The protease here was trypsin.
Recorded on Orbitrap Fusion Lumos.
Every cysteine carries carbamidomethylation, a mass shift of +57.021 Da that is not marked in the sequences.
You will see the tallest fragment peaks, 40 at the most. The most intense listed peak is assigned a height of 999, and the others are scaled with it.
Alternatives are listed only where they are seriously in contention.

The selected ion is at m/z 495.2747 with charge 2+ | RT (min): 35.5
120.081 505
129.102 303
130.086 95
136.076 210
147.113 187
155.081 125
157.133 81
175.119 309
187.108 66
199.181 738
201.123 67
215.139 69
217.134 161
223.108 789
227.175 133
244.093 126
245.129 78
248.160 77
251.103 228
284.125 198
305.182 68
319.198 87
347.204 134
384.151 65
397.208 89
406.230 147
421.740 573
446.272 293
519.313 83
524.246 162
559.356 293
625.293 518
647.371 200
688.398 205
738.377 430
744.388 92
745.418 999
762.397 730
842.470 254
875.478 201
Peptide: FPGEIVATR
ID confidence: confident
Theoretical neutral mass: 988.5342 Da
Precursor mass error: +0.7 ppm
Bond coverage: 7 of 8
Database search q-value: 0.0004
Precursor neutral mass: 988.535 Da
What each peak is: 120.081 [immonium F]; 175.119 [y1]; 217.134 [a2]; 245.129 [b2]; 284.125 [internal PGE]; 347.204 [y3]; 397.208 [internal PGEI]; 421.740 [y8++]; 446.272 [y4]; 559.356 [y5]; 688.398 [y6]; 745.418 [y7]; 842.470 [y8]